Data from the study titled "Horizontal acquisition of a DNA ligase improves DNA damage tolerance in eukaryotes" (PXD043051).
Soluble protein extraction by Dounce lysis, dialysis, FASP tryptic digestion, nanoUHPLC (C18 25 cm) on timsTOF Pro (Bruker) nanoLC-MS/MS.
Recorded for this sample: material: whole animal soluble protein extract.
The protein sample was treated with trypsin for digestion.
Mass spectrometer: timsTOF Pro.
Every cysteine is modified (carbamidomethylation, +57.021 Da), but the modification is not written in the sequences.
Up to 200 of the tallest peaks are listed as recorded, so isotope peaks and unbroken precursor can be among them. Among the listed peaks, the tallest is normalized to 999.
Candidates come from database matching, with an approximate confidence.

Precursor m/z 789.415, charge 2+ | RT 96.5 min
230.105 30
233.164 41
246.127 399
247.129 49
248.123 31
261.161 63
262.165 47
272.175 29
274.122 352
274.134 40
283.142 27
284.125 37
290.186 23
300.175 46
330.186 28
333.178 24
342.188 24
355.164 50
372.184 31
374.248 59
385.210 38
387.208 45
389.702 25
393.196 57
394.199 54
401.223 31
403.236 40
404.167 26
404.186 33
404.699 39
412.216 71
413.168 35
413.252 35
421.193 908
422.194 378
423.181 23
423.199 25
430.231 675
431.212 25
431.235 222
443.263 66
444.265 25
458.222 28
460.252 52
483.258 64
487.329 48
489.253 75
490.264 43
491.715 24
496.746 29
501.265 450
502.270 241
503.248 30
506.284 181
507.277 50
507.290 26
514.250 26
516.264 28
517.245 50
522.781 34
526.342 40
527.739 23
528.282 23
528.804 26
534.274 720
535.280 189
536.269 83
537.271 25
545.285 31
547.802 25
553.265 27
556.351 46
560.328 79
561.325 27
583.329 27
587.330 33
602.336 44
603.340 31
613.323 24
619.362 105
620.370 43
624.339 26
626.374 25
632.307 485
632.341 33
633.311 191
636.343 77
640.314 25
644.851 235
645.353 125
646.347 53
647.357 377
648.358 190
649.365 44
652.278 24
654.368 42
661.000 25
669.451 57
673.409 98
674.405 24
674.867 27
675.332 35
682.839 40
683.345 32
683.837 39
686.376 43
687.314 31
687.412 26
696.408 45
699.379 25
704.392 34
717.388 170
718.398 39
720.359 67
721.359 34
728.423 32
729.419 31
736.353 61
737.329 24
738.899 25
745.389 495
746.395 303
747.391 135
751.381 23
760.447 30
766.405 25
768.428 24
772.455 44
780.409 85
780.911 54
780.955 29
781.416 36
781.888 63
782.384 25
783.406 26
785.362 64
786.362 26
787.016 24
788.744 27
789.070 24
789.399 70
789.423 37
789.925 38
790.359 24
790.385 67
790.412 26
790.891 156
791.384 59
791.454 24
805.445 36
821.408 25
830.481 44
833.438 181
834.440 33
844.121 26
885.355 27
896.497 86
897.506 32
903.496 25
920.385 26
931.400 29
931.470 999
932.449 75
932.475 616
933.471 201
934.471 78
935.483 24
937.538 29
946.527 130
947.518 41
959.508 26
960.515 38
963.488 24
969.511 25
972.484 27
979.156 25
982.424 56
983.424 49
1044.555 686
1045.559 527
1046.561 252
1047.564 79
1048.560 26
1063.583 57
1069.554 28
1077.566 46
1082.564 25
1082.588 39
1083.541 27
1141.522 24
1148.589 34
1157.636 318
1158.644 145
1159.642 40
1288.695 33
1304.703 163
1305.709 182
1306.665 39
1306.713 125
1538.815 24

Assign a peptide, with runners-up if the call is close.
CIFLLWLMAPGEK
ID confidence: confident

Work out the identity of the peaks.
{"931.470": "y(8)", "421.193": "b(3)", "534.274": "b(4)", "1044.555": "y(9)", "430.231": "y(4)", "932.475": "y(8) 13C", "1045.559": "y(9) 13C", "745.389": "y(7)", "632.307": "y(6)", "501.265": "y(5)", "246.127": "a(2)", "422.194": "b(3) 13C", "647.357": "b(5)", "274.122": "b(2)", "1157.636": "y(10)", "746.395": "y(7) 13C", "1046.561": "y(9) 13C2", "502.270": "y(5) 13C", "431.235": "y(4) 13C", "933.471": "y(8) 13C2", "633.311": "y(6) 13C", "648.358": "b(5) 13C", "535.280": "b(4) 13C", "1305.709": "y(11) 13C", "833.438": "b(6)", "1304.703": "y(11)", "1158.644": "y(10) 13C", "747.391": "y(7) 13C2", "946.527": "b(7)", "1306.713": "y(11) 13C2", "619.362": "a(5)", "780.409": "precursor-H2O(2+)", "1047.564": "y(9) 13C3", "934.471": "y(8) 13C3", "412.216": "y(4)-H2O", "483.258": "y(5)-H2O", "261.161": "int IF", "393.196": "a(3)", "780.911": "precursor-H2O(2+) 13C", "355.164": "int APGE", "247.129": "a(2) 13C", "487.329": "int IFLL", "1077.566": "b(8)", "649.365": "b(5) 13C2", "620.370": "a(5) 13C", "233.164": "int IF-CO", "1159.642": "y(10) 13C2", "526.342": "int LLWL", "284.125": "int PGE", "781.416": "precursor-H2O(2+) 13C2", "805.445": "a(6)", "413.252": "int LLW", "522.781": "y(9)(2+)", "1148.589": "b(9)", "834.440": "b(6) 13C", "516.264": "b(4)-H2O", "423.199": "b(3) 13C2", "431.212": "int WLM", "333.178": "y(3)"}

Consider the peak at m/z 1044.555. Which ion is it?
At m/z 1044.555: y(9), corresponding to the last 9 residues (LWLMAPGEK), charge 1+.

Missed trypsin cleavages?
None were missed.